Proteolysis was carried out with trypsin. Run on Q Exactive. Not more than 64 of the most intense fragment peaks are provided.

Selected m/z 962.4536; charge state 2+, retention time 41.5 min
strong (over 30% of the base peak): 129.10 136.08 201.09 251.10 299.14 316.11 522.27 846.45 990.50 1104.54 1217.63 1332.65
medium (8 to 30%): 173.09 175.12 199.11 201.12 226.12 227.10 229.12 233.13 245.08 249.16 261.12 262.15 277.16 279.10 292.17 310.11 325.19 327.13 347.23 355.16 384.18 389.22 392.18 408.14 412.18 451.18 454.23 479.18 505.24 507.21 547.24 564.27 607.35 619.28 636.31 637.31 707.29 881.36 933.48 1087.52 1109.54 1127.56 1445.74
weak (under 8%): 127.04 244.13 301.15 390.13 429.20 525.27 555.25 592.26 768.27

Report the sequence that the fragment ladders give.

In neutral form, the 2+ precursor at m/z 962.4536 has a mass of 1922.893 Da.

Beginning at water plus a proton (19.018), read the y ions from the C-terminus:
y1 175.12: +156.10 = R
y2 262.15: +87.03 = S
y4 522.27: +260.12 = possibly L/I + M(+15.99), or P + Y (order not shown)
y5 636.31: +114.04 = N
y7 846.45: +210.14 = possibly L/I + P (order not shown)
y8 933.48: +87.03 = S
y9 990.50: +57.02 = G
y10 1104.54: +114.04 = N
y11 1217.63: +113.09 = L/I
y12 1332.65: +115.02 = D
y13 1445.74: +113.09 = L/I
From the final y ion to the whole peptide (MH+): 478.16 = a gap that this step does not resolve

b series, read from the N-terminus, starting from a proton (1.007):
b2 201.09: +200.08 = possibly A + E (order not shown)
b3 316.11: +115.02 = D
b4 479.18: +163.07 = Y
b5 592.26: +113.08 = L/I
b6 707.29: +115.03 = D

These singly charged ions give only part of the sequence: {200.08}DYLDLNGS{210.14}N{260.12}SR. Leu and Ile weigh the same, so both are written L.

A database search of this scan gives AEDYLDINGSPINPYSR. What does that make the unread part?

Gap 200.08 -> AE (200.080)
Gap 210.14 -> PI (210.137)
Gap 260.12 -> PY (260.116)
Calculated mass 1922.901 Da; observed 1922.893 Da.

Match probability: 99%
Assigned peaks: immonium Y 136.08; a2 173.09; y1 175.12; b2 201.09; int LD-CO 201.12; int LD 229.12; int PY-CO 233.13; int ED 245.08; int YL-CO 249.16; int YS 251.10; int PY 261.12; y2 262.15; int YL 277.16; int DY 279.10; b3 316.11; int PIN 325.19; int EDY-H2O 390.13; int DYL 392.18; int EDY 408.14; a4 451.18; b4 479.18; y4-NH3 505.24; int DYLD 507.21; y4 522.27; a5 564.27; b5 592.26; y5-NH3 619.28; y5 636.31; b6 707.29; y7 846.45; y8 933.48; y9 990.50; y10-NH3 1087.52; y10 1104.54; y11 1217.63; y12 1332.65; y13 1445.74